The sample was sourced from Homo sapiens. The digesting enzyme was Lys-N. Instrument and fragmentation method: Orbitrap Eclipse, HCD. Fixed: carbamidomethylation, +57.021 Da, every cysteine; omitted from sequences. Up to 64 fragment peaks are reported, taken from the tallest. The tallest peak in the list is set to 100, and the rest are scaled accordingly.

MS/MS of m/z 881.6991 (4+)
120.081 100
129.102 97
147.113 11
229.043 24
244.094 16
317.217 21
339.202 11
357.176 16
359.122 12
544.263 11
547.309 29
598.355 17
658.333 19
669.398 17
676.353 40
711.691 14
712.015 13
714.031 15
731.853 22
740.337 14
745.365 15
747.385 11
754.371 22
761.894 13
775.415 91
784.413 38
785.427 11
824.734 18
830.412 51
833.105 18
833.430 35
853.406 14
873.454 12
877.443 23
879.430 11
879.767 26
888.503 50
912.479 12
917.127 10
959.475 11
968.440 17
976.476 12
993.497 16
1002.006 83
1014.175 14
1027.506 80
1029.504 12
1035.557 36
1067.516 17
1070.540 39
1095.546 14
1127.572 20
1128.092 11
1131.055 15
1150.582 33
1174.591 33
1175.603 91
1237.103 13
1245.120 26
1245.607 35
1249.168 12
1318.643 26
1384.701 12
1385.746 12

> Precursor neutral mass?
3522.767 Da, from (m/z − 1.00728) × 4.

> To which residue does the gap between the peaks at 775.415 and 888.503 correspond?
The peaks are 113.088 apart, matching leucine or isoleucine (L/I) with residue mass 113.084.

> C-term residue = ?
Lysine, symbol K.

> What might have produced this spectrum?
KLNELADQDFPLHPRENDQLDFIVETEGLK [high]

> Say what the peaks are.
imm. F (120.08), y1-H2O (129.10), y1 (147.11), int. NE (244.09), y3 (317.22), b3-NH3 (339.20), int. LNE (357.18), int. DQD (359.12), y5 (547.31), b5 (598.36), y6-H2O (658.33), b6 (669.40), y6 (676.35), b18^3 (711.69), y18^3 (714.03), int. PRENDQ (740.34), y13-NH3^2 (745.37), b19^3 (754.37), y7 (775.42), b7 (784.41), b21^3 (830.41), y21^3 (833.11), prec-NH3^4 (877.44), b22^3 (879.43), b22^3 iso1 (879.77), y8 (888.50), b8 (912.48), b23^3 (917.13), y17-NH3^2 (993.50), y17^2 (1002.01), b9 (1027.51), y9 (1035.56), y18^2 (1070.54), b19^2 (1131.06), y10 (1150.58), b10 (1174.59), y20^2 (1175.60), b21^2 (1245.12), b22^2 (1318.64), b12 (1384.70)